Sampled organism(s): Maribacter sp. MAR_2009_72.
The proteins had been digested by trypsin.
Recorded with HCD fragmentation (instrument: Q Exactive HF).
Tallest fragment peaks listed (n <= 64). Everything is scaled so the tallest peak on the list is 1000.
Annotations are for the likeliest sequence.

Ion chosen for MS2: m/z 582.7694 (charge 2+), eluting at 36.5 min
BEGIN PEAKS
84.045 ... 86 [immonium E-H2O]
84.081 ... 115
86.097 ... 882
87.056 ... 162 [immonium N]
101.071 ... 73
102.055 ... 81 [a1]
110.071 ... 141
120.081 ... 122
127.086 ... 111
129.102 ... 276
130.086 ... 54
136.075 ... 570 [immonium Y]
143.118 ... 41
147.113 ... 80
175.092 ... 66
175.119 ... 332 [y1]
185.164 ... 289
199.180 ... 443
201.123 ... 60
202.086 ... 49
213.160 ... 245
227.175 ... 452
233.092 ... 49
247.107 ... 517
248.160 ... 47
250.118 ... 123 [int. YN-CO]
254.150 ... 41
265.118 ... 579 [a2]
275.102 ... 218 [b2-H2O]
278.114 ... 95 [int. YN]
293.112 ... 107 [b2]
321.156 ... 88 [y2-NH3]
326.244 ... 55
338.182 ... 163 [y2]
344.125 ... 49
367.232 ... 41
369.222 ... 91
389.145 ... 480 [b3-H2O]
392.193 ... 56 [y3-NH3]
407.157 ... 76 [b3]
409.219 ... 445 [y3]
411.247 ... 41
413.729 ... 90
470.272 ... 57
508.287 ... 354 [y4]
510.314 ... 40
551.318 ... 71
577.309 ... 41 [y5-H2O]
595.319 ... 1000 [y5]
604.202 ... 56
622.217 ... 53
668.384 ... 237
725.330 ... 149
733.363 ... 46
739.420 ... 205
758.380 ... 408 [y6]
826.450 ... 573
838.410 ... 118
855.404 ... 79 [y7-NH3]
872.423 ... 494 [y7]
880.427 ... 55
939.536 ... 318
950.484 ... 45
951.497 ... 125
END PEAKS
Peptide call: EYNYSVAYR
Assignment confidence: 99%
Precursor error: -0.4 ppm
Measured neutral mass: 1163.524 Da
Stretches of unproven order: E1-Y2
Probable co-eluting peptide: VIILSSSTDTK (2+), giving y1 147.113, b2 213.160, y2 248.160, b3 326.244, y7 725.330, y8 838.410, y9 951.497